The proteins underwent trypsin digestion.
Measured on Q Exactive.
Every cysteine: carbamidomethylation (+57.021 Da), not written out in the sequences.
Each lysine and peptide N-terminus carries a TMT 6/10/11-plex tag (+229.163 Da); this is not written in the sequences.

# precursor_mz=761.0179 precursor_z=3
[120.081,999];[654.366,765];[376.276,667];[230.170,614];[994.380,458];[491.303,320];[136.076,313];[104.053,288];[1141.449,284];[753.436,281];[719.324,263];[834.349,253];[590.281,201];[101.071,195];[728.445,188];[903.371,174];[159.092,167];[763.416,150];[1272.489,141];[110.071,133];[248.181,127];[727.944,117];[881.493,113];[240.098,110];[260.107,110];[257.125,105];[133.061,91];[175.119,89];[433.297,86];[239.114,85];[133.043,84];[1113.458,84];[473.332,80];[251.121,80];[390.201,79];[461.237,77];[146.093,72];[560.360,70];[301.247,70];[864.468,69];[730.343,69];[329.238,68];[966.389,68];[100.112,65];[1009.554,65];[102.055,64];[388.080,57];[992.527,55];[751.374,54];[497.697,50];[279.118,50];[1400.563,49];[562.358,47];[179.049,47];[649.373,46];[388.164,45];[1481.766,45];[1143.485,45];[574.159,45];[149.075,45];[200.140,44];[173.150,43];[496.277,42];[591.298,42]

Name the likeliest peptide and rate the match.
CAEEN(+0.98)CFMQQVYDK
P(correct): 99%

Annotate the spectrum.
101.071 imm(Q), 102.055 imm(E), 104.053 imm(M), 120.081 imm(F), 133.043 imm(C(cam)), 136.076 imm(Y), 230.170 cleaved tag, 251.121 int. FM-CO, 257.125 int. QQ, 260.107 int. MQ, 279.118 int. FM, 376.276 y(1), 388.164 int. MQQ, 390.201 b(1), 461.237 b(2), 491.303 y(2), 496.277 y(6)-H2O^2, 590.281 b(3), 654.366 y(3), 719.324 b(4), 753.436 y(4), 834.349 b(5), 864.468 y(5)-NH3, 881.493 y(5), 966.389 a(6), 992.527 y(6)-NH3, 994.380 b(6), 1009.554 y(6), 1113.458 a(7), 1141.449 b(7), 1272.489 b(8)

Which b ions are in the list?
b1, b2, b3, b4, b5, b6, b7 and b8.